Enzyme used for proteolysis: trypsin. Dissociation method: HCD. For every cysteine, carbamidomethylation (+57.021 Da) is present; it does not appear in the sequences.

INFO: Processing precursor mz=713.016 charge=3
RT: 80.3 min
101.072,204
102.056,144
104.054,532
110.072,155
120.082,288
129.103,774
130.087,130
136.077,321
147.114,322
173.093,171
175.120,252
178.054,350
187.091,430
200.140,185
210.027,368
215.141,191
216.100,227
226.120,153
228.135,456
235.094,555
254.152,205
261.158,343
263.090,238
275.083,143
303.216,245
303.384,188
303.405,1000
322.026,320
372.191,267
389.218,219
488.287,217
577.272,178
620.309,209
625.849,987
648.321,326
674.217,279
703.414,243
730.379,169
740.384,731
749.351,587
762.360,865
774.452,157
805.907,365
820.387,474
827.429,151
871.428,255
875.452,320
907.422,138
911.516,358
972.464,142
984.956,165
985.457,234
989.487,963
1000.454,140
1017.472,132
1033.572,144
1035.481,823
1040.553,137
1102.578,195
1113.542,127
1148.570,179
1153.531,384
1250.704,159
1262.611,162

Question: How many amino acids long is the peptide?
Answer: Its length is 19 residues.

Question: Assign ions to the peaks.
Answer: 147.114 [y1 +K] | 261.158 [y2 +N] | 389.218 [y3 +Q] | 488.287 [y4 +V] | 648.321 [y5 +C] | 762.360 [y6 +N] | 875.452 [y7 +I] | 989.487 [y8 +N] | 1102.578 [y9 +I] | 620.309 [b6] | 749.351 [b7 +E] | 820.387 [b8 +A] | 907.422 [b9 +S] | 1035.481 [b10 +Q] | 1148.570 [b11 +I] | 1262.611 [b12 +N] | 129.103 [y1-H2O] | 130.087 [y1-NH3] | 372.191 [y3-NH3] | 972.464 [y8-NH3] | 1017.472 [b10-H2O] | 216.100 [internal-GSA] | 101.072 [immonium Q] | 102.056 [immonium E] | 120.082 [immonium F]

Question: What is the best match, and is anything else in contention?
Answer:
1) KFEGSAEASQININCVQNK, confident